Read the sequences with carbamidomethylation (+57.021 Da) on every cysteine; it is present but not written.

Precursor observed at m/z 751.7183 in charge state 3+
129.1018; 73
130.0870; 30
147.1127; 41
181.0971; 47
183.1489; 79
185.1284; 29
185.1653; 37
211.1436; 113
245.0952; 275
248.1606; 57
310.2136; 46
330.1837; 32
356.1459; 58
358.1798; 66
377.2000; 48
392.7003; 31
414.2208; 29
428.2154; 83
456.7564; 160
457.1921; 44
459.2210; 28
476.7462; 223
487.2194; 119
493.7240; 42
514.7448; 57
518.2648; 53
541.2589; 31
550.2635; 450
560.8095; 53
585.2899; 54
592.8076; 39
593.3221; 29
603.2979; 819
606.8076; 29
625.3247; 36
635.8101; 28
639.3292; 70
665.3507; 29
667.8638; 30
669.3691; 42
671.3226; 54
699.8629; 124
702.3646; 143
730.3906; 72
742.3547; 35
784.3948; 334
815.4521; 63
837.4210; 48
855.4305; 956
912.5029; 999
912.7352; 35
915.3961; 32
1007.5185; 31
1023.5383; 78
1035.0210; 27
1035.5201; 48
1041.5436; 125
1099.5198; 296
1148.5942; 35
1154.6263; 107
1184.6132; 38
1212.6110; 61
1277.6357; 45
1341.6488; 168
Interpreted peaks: y1 +K = 147.11, y2 +T = 248.16, y3 +E = 377.20, y5 +PE = 603.30, y6 +V = 702.36, y7 +L = 815.45, y8 +P = 912.50, y8(2+) = 456.76, y9 +E = 1041.54, y10 +I = 1154.63, y12(2+) +PM[+15.9949] = 699.86, y18(2+) = 1035.02, b2 +LA = 185.13, b6 = 669.37, b7 +D = 784.39, b7(2+) = 392.70, b8 +A = 855.43, b8(2+) = 428.22, b9(2+) +P = 476.75, b10 +M[+15.9949] = 1099.52, b10(2+) = 550.26, b11 +I = 1212.61, b11(2+) = 606.81, b12 +E = 1341.65, b12(2+) = 671.32, y1-H2O = 129.10, y1-NH3 = 130.09, y5-H2O = 585.29, y9-H2O = 1023.54, y12-CH4SO(2+) = 667.86, b8-H2O = 837.42, b10-CH4SO = 1035.52, b10-H2O(2+) = 541.26, a11 = 1184.61, precursor-CH4SO(3+) = 730.39, internal PL-CO = 183.15, internal PL = 211.14, internal PM[+15.9949] = 245.10, internal PLV = 310.21, internal PEE = 356.15, internal PM[+15.9949]I = 358.18, internal PEET = 457.19, internal PM[+15.9949]IE = 487.22, internal PLVPEE = 665.35
Hits:
1) LAARQEDAPM[+15.9949]IEPLVPEETK (0.99)
Molecular formula: C97H161N25O34S
Theoretical neutral mass: 2252.1358 Da
Error: -1.2 ppm
Matched intensity: 90%
Measured neutral mass: 2252.133 Da

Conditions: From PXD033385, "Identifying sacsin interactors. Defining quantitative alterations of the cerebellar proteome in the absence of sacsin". Organisms in this study: Homo sapiens and Mus musculus. Conditions of this sample: strain: C57BL/6; material: cerebellum; genotype: wild type; extract: whole tissue lysate (8 M urea); method: Orbitrap Exploris 480. Enzymatic digestion was performed using trypsin. Dissociation method: HCD.